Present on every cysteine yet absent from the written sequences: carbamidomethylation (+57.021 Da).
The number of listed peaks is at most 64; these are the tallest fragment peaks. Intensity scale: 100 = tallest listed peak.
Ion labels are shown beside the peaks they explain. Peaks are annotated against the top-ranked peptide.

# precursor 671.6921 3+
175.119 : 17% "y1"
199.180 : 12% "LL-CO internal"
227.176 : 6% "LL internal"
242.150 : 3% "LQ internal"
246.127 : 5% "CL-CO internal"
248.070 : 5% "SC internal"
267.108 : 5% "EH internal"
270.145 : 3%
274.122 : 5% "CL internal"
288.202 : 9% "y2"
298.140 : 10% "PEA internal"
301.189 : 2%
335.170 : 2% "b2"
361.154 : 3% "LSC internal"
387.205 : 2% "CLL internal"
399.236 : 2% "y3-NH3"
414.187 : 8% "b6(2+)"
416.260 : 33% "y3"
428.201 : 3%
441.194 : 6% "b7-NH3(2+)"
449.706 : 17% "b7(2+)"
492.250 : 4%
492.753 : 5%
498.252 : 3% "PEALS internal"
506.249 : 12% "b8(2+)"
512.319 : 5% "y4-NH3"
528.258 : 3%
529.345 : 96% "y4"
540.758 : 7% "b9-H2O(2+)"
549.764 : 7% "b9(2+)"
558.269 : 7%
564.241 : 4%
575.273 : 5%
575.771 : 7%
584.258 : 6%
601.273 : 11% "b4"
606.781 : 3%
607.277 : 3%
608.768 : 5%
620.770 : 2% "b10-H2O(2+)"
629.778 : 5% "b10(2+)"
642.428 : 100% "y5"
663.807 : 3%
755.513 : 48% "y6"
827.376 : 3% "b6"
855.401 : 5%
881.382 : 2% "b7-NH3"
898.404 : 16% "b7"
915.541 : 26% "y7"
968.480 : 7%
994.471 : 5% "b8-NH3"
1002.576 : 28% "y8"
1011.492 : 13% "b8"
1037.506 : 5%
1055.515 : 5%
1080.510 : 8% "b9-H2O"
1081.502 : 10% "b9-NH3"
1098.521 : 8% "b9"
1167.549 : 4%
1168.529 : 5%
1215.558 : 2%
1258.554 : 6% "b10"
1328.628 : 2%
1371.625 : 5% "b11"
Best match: [Carbamyl]-YKEHPEALSCLLLQLR
Confidence in the match: 99%
Other possibilities: none close
Formula: C89H145N25O26S; Error: +1.6 ppm; Bonds covered: 12 of 15; From protein: Integrator complex subunit 3 (INTS3, Q68E01); Location: 834-849; Measured neutral mass: 2012.054 Da; Order taken from the database: Y1-K2, E3-H4, P5-E6

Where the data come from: organism=Homo sapiens. Protease for the digest: trypsin. Which fragmentation method? HCD.